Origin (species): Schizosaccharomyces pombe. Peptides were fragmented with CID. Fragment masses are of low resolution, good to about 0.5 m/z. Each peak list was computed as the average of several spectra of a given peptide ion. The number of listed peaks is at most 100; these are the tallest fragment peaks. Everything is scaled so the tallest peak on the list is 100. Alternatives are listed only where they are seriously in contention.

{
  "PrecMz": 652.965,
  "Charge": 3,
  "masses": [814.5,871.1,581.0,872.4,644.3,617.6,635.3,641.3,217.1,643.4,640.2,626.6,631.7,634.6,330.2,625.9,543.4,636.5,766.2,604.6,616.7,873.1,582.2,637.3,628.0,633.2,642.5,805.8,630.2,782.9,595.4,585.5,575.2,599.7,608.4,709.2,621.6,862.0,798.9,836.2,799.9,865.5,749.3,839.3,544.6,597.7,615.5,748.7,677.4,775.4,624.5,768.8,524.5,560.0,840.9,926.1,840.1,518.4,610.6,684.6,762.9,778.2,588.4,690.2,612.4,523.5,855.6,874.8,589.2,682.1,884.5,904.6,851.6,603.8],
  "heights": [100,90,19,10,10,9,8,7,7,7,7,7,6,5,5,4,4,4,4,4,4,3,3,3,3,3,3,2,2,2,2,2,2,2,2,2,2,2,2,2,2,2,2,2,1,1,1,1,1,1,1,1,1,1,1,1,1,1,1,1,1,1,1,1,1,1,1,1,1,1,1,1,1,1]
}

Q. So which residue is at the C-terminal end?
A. That is lysine (K).

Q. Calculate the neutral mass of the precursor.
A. 1955.873 Da = 3 × (m/z − 1.00728).

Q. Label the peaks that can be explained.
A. 635.3 (y10^2); 766.2 (y12^2); 814.5 (y13^2); 871.1 (y14^2); 581.0 (y14^3); 217.1 (b2); 330.2 (b3)

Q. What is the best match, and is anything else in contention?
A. SELPNFVDEYM(+15.99)QGHFK (99%)

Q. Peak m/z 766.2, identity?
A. The peak at m/z 766.2 belongs to y12^2, i.e. the last 12 residues (NFVDEYMQGHFK), charge 2+.

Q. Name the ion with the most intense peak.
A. What appears at m/z 814.5 is y13^2, namely the last 13 residues (PNFVDEYMQGHFK), charge 2+.